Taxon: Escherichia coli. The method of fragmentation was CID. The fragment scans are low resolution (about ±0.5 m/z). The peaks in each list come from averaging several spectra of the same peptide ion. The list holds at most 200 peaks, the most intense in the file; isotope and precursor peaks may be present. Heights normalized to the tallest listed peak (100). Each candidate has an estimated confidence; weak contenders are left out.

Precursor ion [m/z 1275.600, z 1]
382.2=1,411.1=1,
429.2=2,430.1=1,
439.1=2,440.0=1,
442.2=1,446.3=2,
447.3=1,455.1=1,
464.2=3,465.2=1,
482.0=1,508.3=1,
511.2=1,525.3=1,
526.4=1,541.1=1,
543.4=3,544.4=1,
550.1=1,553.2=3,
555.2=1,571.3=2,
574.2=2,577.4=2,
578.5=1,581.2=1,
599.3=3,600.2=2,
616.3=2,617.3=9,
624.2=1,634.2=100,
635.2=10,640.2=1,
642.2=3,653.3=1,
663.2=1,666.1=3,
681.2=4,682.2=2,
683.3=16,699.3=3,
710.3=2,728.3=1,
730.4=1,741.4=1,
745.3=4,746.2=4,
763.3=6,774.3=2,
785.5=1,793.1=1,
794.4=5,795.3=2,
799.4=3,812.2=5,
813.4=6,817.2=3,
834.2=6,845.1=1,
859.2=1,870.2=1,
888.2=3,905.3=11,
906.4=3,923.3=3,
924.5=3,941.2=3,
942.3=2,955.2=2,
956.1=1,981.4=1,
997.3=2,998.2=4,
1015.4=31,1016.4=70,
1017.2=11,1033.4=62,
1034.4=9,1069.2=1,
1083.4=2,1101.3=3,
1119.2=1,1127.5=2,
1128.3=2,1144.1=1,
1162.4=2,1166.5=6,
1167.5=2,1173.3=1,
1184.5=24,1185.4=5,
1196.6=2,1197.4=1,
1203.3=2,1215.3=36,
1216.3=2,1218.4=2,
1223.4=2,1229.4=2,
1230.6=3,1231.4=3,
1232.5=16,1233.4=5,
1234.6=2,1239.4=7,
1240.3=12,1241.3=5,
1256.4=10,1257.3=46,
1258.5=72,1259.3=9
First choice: IEQAAEGLEC(cam)R
Match probability: 99%
Also possible: none close
PTMs: carbamidomethylation on C10 | Calculated mass: 1274.5925 Da | Explained intensity: 49% | Bonds covered: 4 of 10 | Stretches of unproven order: I1-E2, G7-R11
Fragment matches: 634.2 y5; 635.2 y5 M+1; 681.2 b7-H2O; 682.2 b7-H2O M+1; 763.3 y6; 905.3 y8; 906.4 y8 M+1; 1015.4 y9-H2O; 1016.4 y9-NH3; 1033.4 y9; 1034.4 y9 M+1; 1258.5 prec-NH3